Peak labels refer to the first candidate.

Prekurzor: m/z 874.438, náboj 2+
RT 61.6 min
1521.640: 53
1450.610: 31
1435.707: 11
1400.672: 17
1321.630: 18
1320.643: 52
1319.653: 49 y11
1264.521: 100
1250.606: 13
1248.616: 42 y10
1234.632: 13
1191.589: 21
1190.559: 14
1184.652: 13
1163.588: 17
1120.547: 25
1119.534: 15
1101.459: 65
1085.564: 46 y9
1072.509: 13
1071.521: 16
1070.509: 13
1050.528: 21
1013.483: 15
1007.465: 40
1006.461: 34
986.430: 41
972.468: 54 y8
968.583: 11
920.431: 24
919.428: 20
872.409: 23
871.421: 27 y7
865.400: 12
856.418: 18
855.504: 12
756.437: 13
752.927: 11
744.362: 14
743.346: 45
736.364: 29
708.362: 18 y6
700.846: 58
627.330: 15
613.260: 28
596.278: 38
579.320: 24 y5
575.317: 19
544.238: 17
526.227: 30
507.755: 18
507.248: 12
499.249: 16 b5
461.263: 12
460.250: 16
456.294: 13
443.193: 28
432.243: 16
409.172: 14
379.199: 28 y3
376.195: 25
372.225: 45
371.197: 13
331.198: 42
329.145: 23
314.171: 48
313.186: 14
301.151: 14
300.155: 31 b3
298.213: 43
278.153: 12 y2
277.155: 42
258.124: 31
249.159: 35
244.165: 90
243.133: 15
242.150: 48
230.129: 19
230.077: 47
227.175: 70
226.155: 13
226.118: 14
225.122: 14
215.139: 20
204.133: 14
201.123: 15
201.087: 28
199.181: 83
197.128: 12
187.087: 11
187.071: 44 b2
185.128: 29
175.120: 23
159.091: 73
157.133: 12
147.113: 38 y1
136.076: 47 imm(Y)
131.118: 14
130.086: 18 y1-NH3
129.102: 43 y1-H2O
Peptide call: GELQAYLTYESITMK selected as M+1
How sure: 0.90
Mods: none
Cleavages seen: 12 of 14
Neutral mass: 1746.861 Da (M+1 peak)
Likely interfering peptide: LIAWYDNEFGYSNR/2 at m/z 874.41, with 175.120 y1, 227.175 b2, 298.213 b3, 376.195 y3, 596.278 y5, 743.346 y6, 986.430 y8, 1101.459 y9, 1264.521 y10, 1521.640 y12

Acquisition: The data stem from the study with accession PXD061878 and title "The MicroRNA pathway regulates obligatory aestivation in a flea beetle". The sample material stems from Psylliodes chrysocephalus. The sample: material: whole body, adult females (pool of 4). Digested with trypsin. Instrument used: Q Exactive. Fragmentation used: HCD.